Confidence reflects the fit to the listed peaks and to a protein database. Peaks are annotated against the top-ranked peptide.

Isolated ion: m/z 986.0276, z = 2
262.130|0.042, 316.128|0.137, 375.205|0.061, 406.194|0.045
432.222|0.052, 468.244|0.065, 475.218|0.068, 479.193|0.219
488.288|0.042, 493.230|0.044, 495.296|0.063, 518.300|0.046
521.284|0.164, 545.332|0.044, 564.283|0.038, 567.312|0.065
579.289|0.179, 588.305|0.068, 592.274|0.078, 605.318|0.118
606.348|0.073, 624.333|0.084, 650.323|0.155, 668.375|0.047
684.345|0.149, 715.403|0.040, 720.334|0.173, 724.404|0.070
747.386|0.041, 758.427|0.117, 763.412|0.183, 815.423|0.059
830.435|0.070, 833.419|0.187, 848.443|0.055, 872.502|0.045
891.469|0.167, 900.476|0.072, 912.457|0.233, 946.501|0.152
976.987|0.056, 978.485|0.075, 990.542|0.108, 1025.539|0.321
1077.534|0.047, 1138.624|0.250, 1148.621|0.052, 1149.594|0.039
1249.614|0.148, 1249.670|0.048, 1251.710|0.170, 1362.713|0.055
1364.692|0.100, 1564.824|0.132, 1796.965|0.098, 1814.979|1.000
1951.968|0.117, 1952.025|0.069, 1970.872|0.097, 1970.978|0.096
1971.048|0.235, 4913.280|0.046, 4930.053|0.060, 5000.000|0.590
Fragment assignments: b2+ 316.128 | b3+ 479.193 | int(YLQL) 518.300 | y4+ 521.284 | a4+ 564.283 | b4+ 592.274 | y5+ 684.345 | b5+ 720.334 | b6+ 833.419 | y7+ 912.457 | b7+ 946.501 | y8+ 1025.539 | y9+ 1138.624 | y10+ 1251.710
Call: WEYLQLILEVYQFAR
Est. probability: 99%
Chemical formula: C96H139N21O24
Calculated mass: 1970.0302 Da
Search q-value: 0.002
Order not fixed by the main ion series: W1-E2, E9-V10, Q12-R15
Further peaks fit a co-eluting peptide: EYISLLEMVQLAFQER (2+), giving b3+ 406.194 | y3+ 432.222 | b4+ 493.230 | y4+ 579.289 | y5+ 650.323 | y6+ 763.412 | b7+ 848.443 | y7+ 891.469

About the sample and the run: Origin (species): Adineta vaga. Sample conditions: material: whole animal soluble protein extract. Proteolytic enzyme: trypsin. Mass spectrometer: timsTOF Pro.